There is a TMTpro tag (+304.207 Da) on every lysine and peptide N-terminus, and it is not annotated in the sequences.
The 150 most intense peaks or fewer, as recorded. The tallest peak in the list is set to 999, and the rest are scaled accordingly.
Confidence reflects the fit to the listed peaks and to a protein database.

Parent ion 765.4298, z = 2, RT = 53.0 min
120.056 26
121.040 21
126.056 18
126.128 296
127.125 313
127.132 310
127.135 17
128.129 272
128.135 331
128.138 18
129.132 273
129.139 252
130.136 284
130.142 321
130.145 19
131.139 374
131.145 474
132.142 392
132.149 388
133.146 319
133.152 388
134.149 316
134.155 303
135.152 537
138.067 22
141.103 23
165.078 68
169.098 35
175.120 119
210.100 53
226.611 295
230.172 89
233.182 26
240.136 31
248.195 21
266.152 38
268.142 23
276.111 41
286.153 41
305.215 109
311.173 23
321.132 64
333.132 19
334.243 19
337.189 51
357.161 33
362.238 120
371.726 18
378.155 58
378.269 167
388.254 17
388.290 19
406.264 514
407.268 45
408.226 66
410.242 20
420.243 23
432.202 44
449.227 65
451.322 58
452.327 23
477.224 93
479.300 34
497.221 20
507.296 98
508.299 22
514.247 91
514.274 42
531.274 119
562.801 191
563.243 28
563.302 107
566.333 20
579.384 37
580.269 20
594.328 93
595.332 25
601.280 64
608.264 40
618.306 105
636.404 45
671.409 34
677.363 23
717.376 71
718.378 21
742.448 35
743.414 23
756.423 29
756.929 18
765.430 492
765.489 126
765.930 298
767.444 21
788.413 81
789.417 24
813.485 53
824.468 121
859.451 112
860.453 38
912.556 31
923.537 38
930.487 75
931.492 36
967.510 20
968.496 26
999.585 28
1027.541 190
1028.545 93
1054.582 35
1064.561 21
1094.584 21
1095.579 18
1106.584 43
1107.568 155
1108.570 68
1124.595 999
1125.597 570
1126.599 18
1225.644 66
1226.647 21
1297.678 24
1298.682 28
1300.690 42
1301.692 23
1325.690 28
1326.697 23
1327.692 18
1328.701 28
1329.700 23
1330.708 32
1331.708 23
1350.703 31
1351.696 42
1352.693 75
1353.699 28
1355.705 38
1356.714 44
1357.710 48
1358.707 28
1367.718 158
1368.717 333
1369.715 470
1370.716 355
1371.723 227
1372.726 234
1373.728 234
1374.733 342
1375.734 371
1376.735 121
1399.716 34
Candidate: TPPAAAVSPMQR
Assignment confidence: 99%
Alternatives: -
Chemical formula: C60[13C]7H113N17[15N]2O19S
Calculated mass: 1528.8356 Da
Matched intensity: 67%
Cleavages seen: 9 of 11
Organism: Mus musculus
Observed mass: 1528.845 Da
Fragment assignments: 126.128 is reporter | 127.125 is reporter | 127.132 is reporter | 127.135 is reporter | 128.129 is reporter | 128.135 is reporter | 128.138 is reporter | 129.132 is reporter | 129.139 is reporter | 130.136 is reporter | 130.142 is reporter | 130.145 is reporter | 131.139 is reporter | 131.145 is reporter | 132.142 is reporter | 132.149 is reporter | 133.146 is reporter | 133.152 is reporter | 134.149 is reporter | 134.155 is reporter | 135.152 is reporter | 175.120 is y1 | 240.136 is int(PAA) | 266.152 is int(PPA) | 286.153 is y2-NH3 | 305.215 is intact tag | 311.173 is int(PAAA) | 337.189 is int(PPAA) | 357.161 is int(PMQ) | 378.269 is a1 | 406.264 is b1 | 407.268 is b1 13C | 408.226 is int(PPAAA) | 410.242 is int(PAAAV) | 507.296 is int(PPAAAV) | 508.299 is int(PPAAAV) 13C | 514.247 is y4-NH3 | 514.274 is y10²⁺ | 531.274 is y4 | 562.801 is y11²⁺ | 563.302 is y11²⁺ 13C | 601.280 is y5-NH3 | 618.306 is y5 | 671.409 is b4 | 717.376 is y6 | 718.378 is y6 13C | 742.448 is b5 | 756.423 is prec-H2O²⁺ | 756.929 is prec-H2O²⁺ 13C | 765.430 is prec²⁺ | 765.930 is prec²⁺ 13C | 788.413 is y7 | 789.417 is y7 13C | 813.485 is b6 | 859.451 is y8 | 860.453 is y8 13C | 912.556 is b7 | 930.487 is y9 | 931.492 is y9 13C | 999.585 is b8 | 1027.541 is y10 | 1028.545 is y10 13C | 1106.584 is y11-H2O | 1107.568 is y11-NH3 | 1108.570 is y11-NH3 13C | 1124.595 is y11 | 1125.597 is y11 13C | 1126.599 is y11 13C2

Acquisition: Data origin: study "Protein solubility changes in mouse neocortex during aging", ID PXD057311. Sample: Mus musculus. Sample details: run type: fraction series; material: neocortex; fraction: basic pH fraction 64. Proteolytic enzyme: trypsin. Tandem mass spectra were obtained on Orbitrap Exploris 480 by means of HCD fragmentation.